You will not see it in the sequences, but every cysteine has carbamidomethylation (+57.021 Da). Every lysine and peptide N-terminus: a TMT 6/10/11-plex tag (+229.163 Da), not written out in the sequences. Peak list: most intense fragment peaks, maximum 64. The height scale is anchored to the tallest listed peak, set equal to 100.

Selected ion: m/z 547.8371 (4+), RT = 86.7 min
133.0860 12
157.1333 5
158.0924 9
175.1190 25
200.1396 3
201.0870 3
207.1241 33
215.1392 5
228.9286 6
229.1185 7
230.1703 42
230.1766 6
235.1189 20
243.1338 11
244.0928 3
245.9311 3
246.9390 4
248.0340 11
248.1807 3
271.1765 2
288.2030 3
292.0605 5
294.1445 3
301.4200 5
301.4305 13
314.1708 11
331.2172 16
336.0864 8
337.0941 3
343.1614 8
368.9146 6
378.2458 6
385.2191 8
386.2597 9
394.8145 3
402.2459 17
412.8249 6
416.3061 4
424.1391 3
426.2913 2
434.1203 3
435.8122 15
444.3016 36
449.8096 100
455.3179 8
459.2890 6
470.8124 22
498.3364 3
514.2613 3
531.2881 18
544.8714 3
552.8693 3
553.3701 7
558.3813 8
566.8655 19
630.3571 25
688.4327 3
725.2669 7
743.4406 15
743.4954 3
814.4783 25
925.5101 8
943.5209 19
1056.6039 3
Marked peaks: 175.1190: y1+ +R, 288.2030: y2+ +L, 402.2459: y3+ +N, 531.2881: y4+ +E, 630.3571: y5+ +V, 743.4406: y6+ +I, 814.4783: y7+ +A, 943.5209: y8+ +E, 1056.6039: y9+ +L, 331.2172: b1+ +T, 444.3016: b2+ +L, 449.8096: b4++ +PK, 498.3364: b5++ +P, 566.8655: b6++ +H, 378.2458: b6+++, 158.0924: y1-NH3+, 271.1765: y2-NH3+, 385.2191: y3-NH3+, 514.2613: y4-NH3+, 925.5101: y8-H2O+, 426.2913: b2-H2O+, 416.3061: a2+, 201.0870: internal EA, 207.1241: internal PH-CO, 215.1392: internal LE-CO, 229.1185: internal VE, 235.1189: internal PH, 243.1338: internal LE, 244.0928: internal EN, 314.1708: internal LEA, 343.1614: internal VEN, 455.3179: internal PK, 230.1703: whole tag
Matches:
1) TLPKPHLEAIVENLR	99%
Modified residues: only the fixed ones | Formula: C94[13C]8H172N24[15N]2O26 | Theoretical neutral mass: 2187.3145 Da | Mass error: +2.2 ppm | Bond coverage: 13 of 14 | Measured neutral mass: 2187.319 Da

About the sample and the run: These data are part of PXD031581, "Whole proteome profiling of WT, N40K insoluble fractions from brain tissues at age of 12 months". organism=Mus musculus. Sample conditions: run type: fraction series; material: hippocampus; time: 12 months of age; extract: RIPA-insoluble fraction (8 M urea, 2% SDS); tmt mix: wild type and N40K transgenic; fraction: 30. Proteins were subjected to digestion with trypsin. The peptide ions were fragmented by HCD; the mass spectrometer was Q Exactive HF.